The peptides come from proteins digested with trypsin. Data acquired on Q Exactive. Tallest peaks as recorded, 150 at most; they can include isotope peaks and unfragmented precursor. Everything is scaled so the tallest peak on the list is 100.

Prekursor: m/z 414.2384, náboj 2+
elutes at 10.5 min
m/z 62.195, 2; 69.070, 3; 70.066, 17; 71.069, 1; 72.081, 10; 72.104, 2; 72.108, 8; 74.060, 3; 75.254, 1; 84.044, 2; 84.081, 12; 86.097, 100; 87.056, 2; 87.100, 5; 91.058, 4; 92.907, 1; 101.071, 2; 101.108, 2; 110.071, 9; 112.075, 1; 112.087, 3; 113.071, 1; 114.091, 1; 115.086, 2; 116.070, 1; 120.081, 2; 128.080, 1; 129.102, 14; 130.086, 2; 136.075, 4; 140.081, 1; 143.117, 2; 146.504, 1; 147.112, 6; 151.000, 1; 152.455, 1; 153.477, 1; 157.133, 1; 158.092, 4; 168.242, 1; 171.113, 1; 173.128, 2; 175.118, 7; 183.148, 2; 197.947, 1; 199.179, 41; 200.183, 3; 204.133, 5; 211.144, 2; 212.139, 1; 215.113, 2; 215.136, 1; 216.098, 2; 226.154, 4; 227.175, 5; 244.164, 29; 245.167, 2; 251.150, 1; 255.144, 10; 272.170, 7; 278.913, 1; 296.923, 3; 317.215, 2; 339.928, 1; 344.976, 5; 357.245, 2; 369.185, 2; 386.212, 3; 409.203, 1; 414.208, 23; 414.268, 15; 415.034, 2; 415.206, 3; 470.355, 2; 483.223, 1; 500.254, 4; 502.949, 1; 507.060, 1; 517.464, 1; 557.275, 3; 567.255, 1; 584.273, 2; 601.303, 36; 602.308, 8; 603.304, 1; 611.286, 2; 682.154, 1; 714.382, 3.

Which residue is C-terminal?
R = arginine.

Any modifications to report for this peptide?
Modifications to report: none.

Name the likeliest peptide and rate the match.
LITNNPR
ID confidence: confident, 99%
Competing matches: n/a

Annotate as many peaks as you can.
70.07 -> imm P, 71.07 -> imm P+i, 74.06 -> imm T, 86.10 -> imm L/I, 87.06 -> imm N, 87.10 -> imm L/I+i, 112.09 -> imm R-NH3, 158.09 -> y1-NH3, 175.12 -> y1, 199.18 -> a2, 200.18 -> a2+i, 215.14 -> int. IT, 216.10 -> int. TN, 227.18 -> b2, 255.14 -> y2-NH3, 272.17 -> y2, 369.19 -> y3-NH3, 386.21 -> y3, 483.22 -> y4-NH3, 500.25 -> y4, 584.27 -> y5-NH3, 601.30 -> y5, 602.31 -> y5+i, 714.38 -> y6

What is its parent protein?
Riboflavin biosynthesis protein RibBA (ribBA, A0A0K2G9V5), residues 352 to 358.

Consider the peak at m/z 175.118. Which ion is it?
The peak at m/z 175.118 belongs to y1, i.e. the last residue (R), charge 1+.

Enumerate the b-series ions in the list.
b2.